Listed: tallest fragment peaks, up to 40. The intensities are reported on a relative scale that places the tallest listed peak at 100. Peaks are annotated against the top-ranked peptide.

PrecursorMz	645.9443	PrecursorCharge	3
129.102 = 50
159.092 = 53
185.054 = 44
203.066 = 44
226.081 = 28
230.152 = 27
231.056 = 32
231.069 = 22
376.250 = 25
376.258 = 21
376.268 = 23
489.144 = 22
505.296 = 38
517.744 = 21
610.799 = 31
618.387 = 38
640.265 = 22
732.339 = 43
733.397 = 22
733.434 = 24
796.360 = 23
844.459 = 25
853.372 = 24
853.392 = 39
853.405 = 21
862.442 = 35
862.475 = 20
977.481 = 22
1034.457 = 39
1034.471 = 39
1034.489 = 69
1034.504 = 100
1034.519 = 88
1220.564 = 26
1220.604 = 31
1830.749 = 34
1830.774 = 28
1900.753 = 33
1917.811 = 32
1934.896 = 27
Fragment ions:
- 376.258: y3 +TKK
- 505.296: y4 +E
- 618.387: y5 +L
- 733.397: y6 +D
- 862.442: y7 +E
- 977.481: y8 +D
- 1034.504: y9 +G
- 517.744: y9^2
- 1220.564: y10 +W
- 610.799: y10^2
- 732.339: y12^2 +NE
- 796.360: y13^2 +Q
- 853.392: y14^2 +N
- 231.056: b2 +DD
- 129.102: y1-H2O
- 844.459: y7-H2O
- 203.066: a2
- 640.265: p-NH3^3
- 230.152: internal TK
- 159.092: imm(W)
Suggested sequence: DDNQNEWGDEDLETKK
P(correct): 0.99
Runners-up: none found
PTMs: none
Formula: C79H118N22O35
Calculated mass: 1934.8130 Da
Error: -1.0 ppm
Explained intensity: 51%
Bonds covered: 11 of 15
Order not shown by the fragments: N5-E6, T14-K16

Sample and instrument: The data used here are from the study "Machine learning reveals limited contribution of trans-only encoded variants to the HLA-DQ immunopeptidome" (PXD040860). Source organism: Homo sapiens. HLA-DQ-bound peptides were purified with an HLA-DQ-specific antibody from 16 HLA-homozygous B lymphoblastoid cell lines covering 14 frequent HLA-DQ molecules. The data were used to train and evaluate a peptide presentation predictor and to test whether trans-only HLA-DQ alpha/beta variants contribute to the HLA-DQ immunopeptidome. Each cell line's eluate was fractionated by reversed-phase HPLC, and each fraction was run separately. The sample: run type: fraction series; strain: IHW09004; material: HLA-homozygous B lymphoblastoid cells; medium: RPMI with 15% fetal bovine serum and sodium pyruvate; extract: HLA-DQ-bound peptides (SPVL3 antibody affinity eluate); fraction: RP-HPLC fraction 18. Note that the peptides were measured with no protease digestion. The mass spectrometer used for acquisition was TripleTOF 5600.